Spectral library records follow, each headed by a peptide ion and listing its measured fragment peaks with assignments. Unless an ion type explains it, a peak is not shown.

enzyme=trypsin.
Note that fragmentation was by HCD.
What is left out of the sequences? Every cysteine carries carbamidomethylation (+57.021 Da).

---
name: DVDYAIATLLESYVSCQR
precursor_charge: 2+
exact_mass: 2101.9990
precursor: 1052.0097
peak_mz: [279.099, 330.133, 350.134, 463.216, 493.196, 550.240, 564.232, 649.307, 677.313, 812.366, 849.415, 899.408, 1028.450, 1141.528, 1254.604, 1355.666, 1408.704, 1426.693, 1539.778, 1610.802]
relInt: [14, 67, 26, 22, 29, 37, 61, 28, 24, 22, 15, 59, 62, 100, 36, 60, 23, 90, 25, 27]
assignment: ["internal DY", "b3", "internal DYA", "y3", "b4", "y4", "b5", "y5", "b6", "y6", "b8", "y7", "y8", "y9", "y10", "y11", "y12-H2O", "y12", "y13", "y14"]
Confidence in the match: 0.99

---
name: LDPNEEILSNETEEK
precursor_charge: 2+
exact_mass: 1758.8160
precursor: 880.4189
peak_mz: [315.168, 444.210, 470.188, 506.247, 583.275, 696.357, 698.303, 749.337, 766.362, 836.362, 949.447, 1062.533, 1191.569, 1320.614, 1434.648, 1531.690]
relInt: [21, 41, 43, 15, 22, 11, 15, 18, 47, 68, 100, 50, 41, 29, 18, 22]
assignment: ["internal LSN", "internal LSNE", "internal PNEE", "y4", "internal PNEEI", "internal PNEEIL", "b6", "y6", "y13^2+", "y7", "y8", "y9", "y10", "y11", "y12", "y13"]
Confidence in the match: 0.99

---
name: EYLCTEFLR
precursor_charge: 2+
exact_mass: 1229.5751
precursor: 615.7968
peak_mz: [133.043, 136.076, 175.119, 265.119, 274.121, 275.103, 288.204, 293.114, 435.273, 564.316, 665.363, 825.393, 938.480]
relInt: [18, 53, 26, 78, 12, 11, 9, 25, 18, 19, 54, 100, 64]
assignment: ["imm. C(cam)", "imm. Y", "y1", "a2", "internal LC", "b2-H2O", "y2", "b2", "y3", "y4", "y5", "y6", "y7"]
Confidence in the match: 0.99

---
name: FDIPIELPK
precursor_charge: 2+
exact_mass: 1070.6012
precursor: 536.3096
peak_mz: [120.081, 129.103, 130.087, 147.113, 183.150, 201.125, 211.144, 229.117, 235.109, 244.166, 263.103, 324.230, 340.188, 348.719, 357.251, 453.272, 486.292, 696.430, 809.518]
relInt: [85, 18, 9, 22, 34, 26, 28, 8, 35, 44, 64, 9, 49, 23, 13, 34, 8, 100, 11]
assignment: ["imm. F", "y1-H2O", "y1-NH3", "y1", "internal IP-CO", "internal DI-CO", "internal IP", "internal DI", "a2", "y2", "b2", "internal IPI", "internal PIE", "y6^2+", "y3", "internal IPIE", "y4", "y6", "y7"]
Confidence in the match: 0.99

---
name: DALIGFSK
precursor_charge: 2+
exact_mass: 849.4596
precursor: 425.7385
peak_mz: [120.081, 129.102, 130.086, 147.113, 159.077, 187.072, 199.181, 216.134, 227.176, 234.145, 300.155, 381.215, 438.236, 551.321, 664.405]
relInt: [100, 36, 29, 48, 47, 29, 17, 8, 6, 24, 7, 11, 44, 39, 18]
assignment: ["imm. F", "y1-H2O", "y1-NH3", "y1", "a2", "b2", "internal LI-CO", "y2-H2O", "internal LI", "y2", "b3", "y3", "y4", "y5", "y6"]
Confidence in the match: 0.99